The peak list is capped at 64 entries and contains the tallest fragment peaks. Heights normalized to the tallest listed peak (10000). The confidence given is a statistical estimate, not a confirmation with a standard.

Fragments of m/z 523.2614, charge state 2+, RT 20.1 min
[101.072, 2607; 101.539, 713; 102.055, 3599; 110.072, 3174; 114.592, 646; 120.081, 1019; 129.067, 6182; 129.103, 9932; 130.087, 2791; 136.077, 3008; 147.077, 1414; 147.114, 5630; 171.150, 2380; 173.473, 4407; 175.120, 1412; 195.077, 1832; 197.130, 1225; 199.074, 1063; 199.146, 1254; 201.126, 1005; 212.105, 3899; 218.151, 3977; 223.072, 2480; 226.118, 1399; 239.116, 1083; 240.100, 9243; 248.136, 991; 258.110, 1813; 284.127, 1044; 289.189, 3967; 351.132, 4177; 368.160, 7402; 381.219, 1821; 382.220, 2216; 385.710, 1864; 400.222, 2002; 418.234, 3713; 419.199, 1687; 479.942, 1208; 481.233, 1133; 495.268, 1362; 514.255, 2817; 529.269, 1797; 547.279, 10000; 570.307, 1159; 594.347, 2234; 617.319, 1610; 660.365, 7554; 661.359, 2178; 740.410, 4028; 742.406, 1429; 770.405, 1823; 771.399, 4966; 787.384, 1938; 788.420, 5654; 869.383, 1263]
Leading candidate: EQQLEEAAK
Conf.: 99%
Modified residues: none; Theoretical neutral mass: 1044.5088 Da; Error: -0.5 ppm; Bond coverage: 7 of 8; Source protein: Nuclear mitotic apparatus protein 1 (Numa1, E9Q7G0); Position in protein: 558-566; Taxon: Mus musculus; Measured neutral mass: 1044.508 Da; Residues whose order the peaks leave open: E1-Q2
Peak identities:
101.07  Imm-Q
102.06  a1+
129.10  y1-H2O+
130.09  y1-NH3+
147.11  y1+
201.13  y2-NH3+
218.15  y2+
240.10  b2-H2O+
258.11  b2+
289.19  y3+
368.16  b3-H2O+
385.71  y7-H2O++
400.22  y4-H2O+
418.23  y4+
514.26  parent-H2O++
529.27  y5-H2O+
547.28  y5+
660.37  y6+
770.41  y7-H2O+
771.40  y7-NH3+
788.42  y7+

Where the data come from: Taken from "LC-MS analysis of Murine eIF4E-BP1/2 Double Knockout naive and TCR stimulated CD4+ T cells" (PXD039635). The biological source of the sample is Mus musculus. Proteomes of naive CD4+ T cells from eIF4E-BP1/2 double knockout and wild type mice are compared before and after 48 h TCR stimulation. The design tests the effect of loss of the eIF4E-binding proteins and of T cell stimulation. Recorded for this sample: material: CD4+ T cells. Enzyme used for proteolysis: trypsin. MS used: Orbitrap Fusion.